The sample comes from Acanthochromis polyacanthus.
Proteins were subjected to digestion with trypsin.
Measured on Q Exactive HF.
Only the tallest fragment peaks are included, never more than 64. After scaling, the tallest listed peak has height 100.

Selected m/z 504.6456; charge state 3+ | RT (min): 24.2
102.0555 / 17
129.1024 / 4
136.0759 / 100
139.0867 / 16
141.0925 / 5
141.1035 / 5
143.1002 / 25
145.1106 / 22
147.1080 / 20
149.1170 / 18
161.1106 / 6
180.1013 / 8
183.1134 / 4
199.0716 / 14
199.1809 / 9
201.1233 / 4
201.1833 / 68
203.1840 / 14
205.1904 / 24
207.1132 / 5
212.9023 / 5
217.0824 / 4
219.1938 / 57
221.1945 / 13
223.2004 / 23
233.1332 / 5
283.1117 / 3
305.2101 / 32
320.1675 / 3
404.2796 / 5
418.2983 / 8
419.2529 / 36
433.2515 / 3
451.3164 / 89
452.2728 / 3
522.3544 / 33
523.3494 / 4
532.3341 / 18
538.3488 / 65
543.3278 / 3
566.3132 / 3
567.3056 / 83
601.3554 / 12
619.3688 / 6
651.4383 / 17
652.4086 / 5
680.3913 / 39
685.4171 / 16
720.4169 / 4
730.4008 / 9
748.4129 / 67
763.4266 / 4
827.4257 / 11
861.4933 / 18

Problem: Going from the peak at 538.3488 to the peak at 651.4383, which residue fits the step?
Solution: The match is leucine or isoleucine (L/I): gap 113.0895, residue mass 113.0841.

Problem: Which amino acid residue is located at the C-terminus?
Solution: Lysine (K).

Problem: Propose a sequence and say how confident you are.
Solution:
* [+304.2054]-NISEIISK[+304.2054] - 98%

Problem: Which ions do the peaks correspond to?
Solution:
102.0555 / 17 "immonium E"
129.1024 / 4 "n/a"
136.0759 / 100 "n/a"
139.0867 / 16 "n/a"
141.0925 / 5 "n/a"
141.1035 / 5 "n/a"
143.1002 / 25 "n/a"
145.1106 / 22 "n/a"
147.1080 / 20 "n/a"
149.1170 / 18 "n/a"
161.1106 / 6 "n/a"
180.1013 / 8 "n/a"
183.1134 / 4 "n/a"
199.0716 / 14 "n/a"
199.1809 / 9 "n/a"
201.1233 / 4 "n/a"
201.1833 / 68 "n/a"
203.1840 / 14 "n/a"
205.1904 / 24 "n/a"
207.1132 / 5 "n/a"
212.9023 / 5 "n/a"
217.0824 / 4 "n/a"
219.1938 / 57 "n/a"
221.1945 / 13 "n/a"
223.2004 / 23 "n/a"
233.1332 / 5 "n/a"
283.1117 / 3 "n/a"
305.2101 / 32 "tag ion"
320.1675 / 3 "n/a"
404.2796 / 5 "n/a"
418.2983 / 8 "n/a"
419.2529 / 36 "b1"
433.2515 / 3 "n/a"
451.3164 / 89 "y1"
452.2728 / 3 "n/a"
522.3544 / 33 "n/a"
523.3494 / 4 "n/a"
532.3341 / 18 "b2"
538.3488 / 65 "y2"
543.3278 / 3 "n/a"
566.3132 / 3 "n/a"
567.3056 / 83 "n/a"
601.3554 / 12 "b3-H2O"
619.3688 / 6 "b3"
651.4383 / 17 "y3"
652.4086 / 5 "n/a"
680.3913 / 39 "n/a"
685.4171 / 16 "n/a"
720.4169 / 4 "a4"
730.4008 / 9 "b4-H2O"
748.4129 / 67 "b4"
763.4266 / 4 "n/a"
827.4257 / 11 "n/a"
861.4933 / 18 "b5"

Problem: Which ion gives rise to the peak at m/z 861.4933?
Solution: For m/z 861.4933, the assignment is b5: the first 5 residues (NISEI), charge 1+.

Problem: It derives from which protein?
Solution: V-type proton ATPase subunit C (A0A3Q1EQE9), residues 120 to 127; it is shared, with other genes numbering 3.

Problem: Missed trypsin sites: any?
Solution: None present.